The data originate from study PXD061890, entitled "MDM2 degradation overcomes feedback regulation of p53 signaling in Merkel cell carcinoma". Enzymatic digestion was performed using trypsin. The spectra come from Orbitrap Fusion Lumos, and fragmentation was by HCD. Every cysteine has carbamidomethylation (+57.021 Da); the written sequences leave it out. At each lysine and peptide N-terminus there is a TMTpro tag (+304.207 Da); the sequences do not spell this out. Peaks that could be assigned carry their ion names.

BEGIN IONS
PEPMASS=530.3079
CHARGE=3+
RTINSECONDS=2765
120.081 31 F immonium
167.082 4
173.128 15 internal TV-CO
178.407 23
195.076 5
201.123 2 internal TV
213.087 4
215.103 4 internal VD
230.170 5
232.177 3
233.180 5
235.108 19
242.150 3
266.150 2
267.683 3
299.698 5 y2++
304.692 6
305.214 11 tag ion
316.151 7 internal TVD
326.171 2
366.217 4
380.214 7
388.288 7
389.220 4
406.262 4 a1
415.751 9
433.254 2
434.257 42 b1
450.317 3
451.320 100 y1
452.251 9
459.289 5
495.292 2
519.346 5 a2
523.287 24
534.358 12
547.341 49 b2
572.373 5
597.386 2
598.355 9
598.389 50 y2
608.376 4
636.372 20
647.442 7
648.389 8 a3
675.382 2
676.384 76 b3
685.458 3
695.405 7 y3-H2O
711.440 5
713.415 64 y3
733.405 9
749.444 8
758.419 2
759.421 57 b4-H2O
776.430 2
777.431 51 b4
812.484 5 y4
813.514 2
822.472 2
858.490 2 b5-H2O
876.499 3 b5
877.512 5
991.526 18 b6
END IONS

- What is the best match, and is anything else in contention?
  ELETVDFK
Conf.: near certain